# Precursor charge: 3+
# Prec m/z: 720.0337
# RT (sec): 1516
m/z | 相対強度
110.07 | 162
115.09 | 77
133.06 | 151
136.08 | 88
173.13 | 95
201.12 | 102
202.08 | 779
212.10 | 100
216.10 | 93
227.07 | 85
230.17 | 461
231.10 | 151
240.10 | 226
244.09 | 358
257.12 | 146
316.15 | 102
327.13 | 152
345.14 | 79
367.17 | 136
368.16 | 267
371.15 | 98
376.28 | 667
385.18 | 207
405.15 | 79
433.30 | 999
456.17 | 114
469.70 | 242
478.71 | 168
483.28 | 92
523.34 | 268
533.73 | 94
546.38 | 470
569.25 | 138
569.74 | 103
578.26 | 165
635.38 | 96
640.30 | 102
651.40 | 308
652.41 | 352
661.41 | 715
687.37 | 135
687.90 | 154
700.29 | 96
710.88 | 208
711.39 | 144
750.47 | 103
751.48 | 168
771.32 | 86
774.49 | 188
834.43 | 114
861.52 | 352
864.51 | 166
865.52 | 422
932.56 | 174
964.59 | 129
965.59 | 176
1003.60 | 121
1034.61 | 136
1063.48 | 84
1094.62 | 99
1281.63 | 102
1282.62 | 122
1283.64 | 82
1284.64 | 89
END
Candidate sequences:
1. QQQPSADNSQAAASLDLGK[TMT6plex] (99%)
PTMs: a TMT 6/10/11-plex tag on K19; Theoretical neutral mass: 2157.0865 Da; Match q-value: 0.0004; Observed mass: 2157.079 Da
Explained peaks:
376.28,y1
433.30,y2
546.38,y3
661.41,y4
774.49,y5
861.52,y6
932.56,y7
1003.60,y8
257.12,b2
385.18,b3
640.30,b6
240.10,b2-NH3
367.17,b3-H2O
368.16,b3-NH3
316.15,int SLD
371.15,int PSAD
230.17,cleaved tag

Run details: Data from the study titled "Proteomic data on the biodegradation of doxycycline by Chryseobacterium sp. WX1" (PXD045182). Sample source (organism): Chryseobacterium sp. P567. Conditions of this sample: strain: WX1; material: cells; time: 24 h; medium: doxycycline degradation medium. The protease used was trypsin. MS/MS on Orbitrap Exploris 480, fragmentation by HCD.